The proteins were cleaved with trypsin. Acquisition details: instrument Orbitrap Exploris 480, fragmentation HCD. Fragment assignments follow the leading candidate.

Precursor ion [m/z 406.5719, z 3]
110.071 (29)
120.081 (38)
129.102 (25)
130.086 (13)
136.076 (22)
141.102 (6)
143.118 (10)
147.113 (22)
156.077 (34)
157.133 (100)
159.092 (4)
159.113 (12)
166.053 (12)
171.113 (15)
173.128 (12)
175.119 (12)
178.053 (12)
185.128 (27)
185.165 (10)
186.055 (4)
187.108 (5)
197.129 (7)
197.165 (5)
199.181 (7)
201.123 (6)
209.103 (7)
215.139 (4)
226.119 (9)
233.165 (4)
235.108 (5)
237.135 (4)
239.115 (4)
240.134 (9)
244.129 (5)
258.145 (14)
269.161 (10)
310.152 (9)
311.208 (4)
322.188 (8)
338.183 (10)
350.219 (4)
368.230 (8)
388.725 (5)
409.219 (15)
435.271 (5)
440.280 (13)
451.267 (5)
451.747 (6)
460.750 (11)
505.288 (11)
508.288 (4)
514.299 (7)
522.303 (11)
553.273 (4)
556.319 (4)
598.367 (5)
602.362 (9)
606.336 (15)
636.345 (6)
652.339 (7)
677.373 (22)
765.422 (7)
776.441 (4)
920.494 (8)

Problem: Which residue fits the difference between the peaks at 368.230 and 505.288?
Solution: With a residue mass of 137.059, histidine (H) matches the gap of 137.058.

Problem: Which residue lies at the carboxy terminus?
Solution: H (histidine).

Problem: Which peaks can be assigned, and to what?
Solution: 110.071 is immonium H | 156.077 is y1 | 157.133 is a2 | 185.128 is b2 | 226.119 is internal-GSV-H2O | 240.134 is internal-LGS-H2O | 244.129 is internal-GSV | 258.145 is internal-LGS | 269.161 is y2 | 310.152 is internal-ATH | 338.183 is internal-THV | 350.219 is y3-H2O | 368.230 is y3 | 388.725 is y7++ | 409.219 is internal-VATH | 451.267 is internal-THVL | 451.747 is y9-H2O++ | 460.750 is y9++ | 505.288 is y4 | 508.288 is y10-H2O++ | 606.336 is y5 | 677.373 is y6 | 776.441 is y7 | 920.494 is y9

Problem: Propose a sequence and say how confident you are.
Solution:
1. AILGSVATHVLH	0.99

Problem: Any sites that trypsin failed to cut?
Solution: There are none.